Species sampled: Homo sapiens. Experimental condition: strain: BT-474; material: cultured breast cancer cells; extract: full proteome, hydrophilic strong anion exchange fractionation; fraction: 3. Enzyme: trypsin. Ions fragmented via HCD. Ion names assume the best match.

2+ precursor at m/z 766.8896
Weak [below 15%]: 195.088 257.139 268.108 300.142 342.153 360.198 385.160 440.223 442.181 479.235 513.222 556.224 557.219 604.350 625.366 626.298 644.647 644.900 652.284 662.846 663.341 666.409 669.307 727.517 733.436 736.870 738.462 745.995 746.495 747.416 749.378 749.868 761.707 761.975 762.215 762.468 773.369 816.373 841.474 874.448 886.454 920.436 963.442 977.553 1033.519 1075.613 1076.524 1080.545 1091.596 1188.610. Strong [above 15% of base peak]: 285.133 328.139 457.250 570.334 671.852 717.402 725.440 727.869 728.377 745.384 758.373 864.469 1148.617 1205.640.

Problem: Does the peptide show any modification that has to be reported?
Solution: Yes, the peptide bears carbamylation on the N-terminus.

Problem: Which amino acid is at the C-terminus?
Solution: Arginine, symbol R.

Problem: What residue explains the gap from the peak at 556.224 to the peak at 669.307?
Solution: Measured gap 113.083 versus residue mass 113.084: a match to leucine or isoleucine (L/I).

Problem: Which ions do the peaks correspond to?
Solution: 195.088 [internal-HG] | 300.142 [a2] | 328.139 [b2] | 360.198 [y4] | 385.160 [b3] | 440.223 [y5-NH3] | 442.181 [b4] | 457.250 [y5] | 556.224 [b5] | 570.334 [y6] | 652.284 [b6-NH3] | 663.341 [y13-NH3^2] | 669.307 [b6] | 671.852 [y13^2] | 717.402 [y7] | 758.373 [precursor-NH3^2] | 816.373 [b7] | 864.469 [y8] | 963.442 [b8] | 977.553 [y9] | 1076.524 [b9] | 1091.596 [y10] | 1148.617 [y11] | 1188.610 [y12-NH3] | 1205.640 [y12]

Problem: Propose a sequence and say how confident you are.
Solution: (+43.01)-FHGGNLFFLPGGAR - 99%

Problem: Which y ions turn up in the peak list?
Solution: y4, y5, y6, y7, y8, y9, y10, y11, y12 and y13.